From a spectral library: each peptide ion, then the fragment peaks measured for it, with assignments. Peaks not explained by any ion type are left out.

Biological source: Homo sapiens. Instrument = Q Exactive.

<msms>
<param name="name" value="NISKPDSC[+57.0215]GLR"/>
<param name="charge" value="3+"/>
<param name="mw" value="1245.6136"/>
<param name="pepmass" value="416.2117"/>
<mzs>804.366 200.139 345.224 175.119 402.687 592.286 87.056 707.312 505.254 466.730 228.134 88.040 288.203 133.043 158.093</mzs>
<intensities>100 64 40 37 29 25 14 14 12 9 9 9 8 7 5</intensities>
<ion>"y7" "a2" "y3" "y1" "y7^2" "y5" "a1" "y6" "y4" "y8^2" "b2" "D immonium" "y2" "C(cam) immonium" "y1-17"</ion>
</msms>
ID confidence: 99%

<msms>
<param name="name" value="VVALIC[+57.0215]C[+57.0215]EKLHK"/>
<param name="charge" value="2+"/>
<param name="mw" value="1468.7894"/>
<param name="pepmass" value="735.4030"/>
<mzs>270.181 974.453 199.144 1087.537 171.149 1271.657 636.331 383.265 1200.621 814.422 355.269 284.171 544.273 600.816 129.102 685.866 110.071 266.161 1186.629 185.128 284.198 147.113 525.351 487.731 956.448 157.133 957.434 298.211 397.259 397.278 496.349 1069.530 130.086 251.149 627.331 578.208 535.271 450.112 1253.653 726.891 654.396</mzs>
<intensities>100 80 68 66 63 49 44 37 25 22 21 17 16 16 15 15 14 13 12 11 11 11 10 10 9 8 8 7 7 7 6 6 6 6 6 5 5 5 5 4 4</intensities>
<ion>"b3" "y7" "b2" "y8" "a2" "y10" "y10^2" "b4" "y9" "y6" "a4" "y2" "y8^2" "y9^2" "y1-18" "y11^2" "H immonium" "y2-18" "b10" "int(AL)" "int(VAL)" "y1" "y4" "y7^2" "y7-18" "int(AL-28)" "y7-17" "int(ALI)" "y3" "int(VALI)" "b5" "y8-18" "y1-17" "int(LH)" "y10-18^2" "int(C[+57.0215]C[+57.0215]EK)" "y8-18^2" "int(C[+57.0215]C[+57.0215]E)" "y10-18" "parent-17^2" "y5"</ion>
</msms>
ID confidence: 99%

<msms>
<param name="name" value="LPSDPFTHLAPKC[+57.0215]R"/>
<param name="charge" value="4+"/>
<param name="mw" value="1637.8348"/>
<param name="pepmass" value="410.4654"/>
<mzs>613.827 560.297 631.334 744.419 300.119 441.242 491.767 382.194 120.081 714.857 565.300 280.652 509.258 382.445 881.476 335.150 282.108 157.097 185.092 217.133 175.071 483.233 604.824 982.524 239.114 203.066 183.149 251.150 397.172 175.119 671.343 413.203 448.219 245.128 346.176 596.318 352.198 667.363 316.169 463.243 223.155 334.183 645.289 294.497 372.713 544.241 211.144</mzs>
<intensities>100 98 85 61 50 40 40 37 37 34 32 26 24 22 20 20 18 18 17 16 14 14 14 13 12 12 12 11 11 10 10 10 10 10 10 10 9 9 9 9 7 7 7 6 6 6 6</intensities>
<ion>"y10^2" "y4" "y5" "y6" "int(PSD)" "y7^2" "y8^2" "y13^4" "F immonium" "y12^2" "y9^2" "y4^2" "y13^3" "y13^4 13C" "y7" "y2" "int(PSD-18)" "int(PS-28)" "int(PS)" "int(PF-28)" "int(SD-28)" "int(PFTH)" "y10-18^2" "y8" "int(TH)" "int(SD)" "a2" "int(HL)" "int(PSDP)" "y1" "y11^2" "b4" "b8^2" "int(PF)" "int(PFT)" "int(PFTHL)" "int(THL)" "int(PFTHLA)" "y5^2" "y3" "int(HL-28)" "int(THL-18)" "int(PSDPFT)" "y7^3" "y6^2" "int(PSDPF)" "b2"</ion>
</msms>
ID confidence: 99%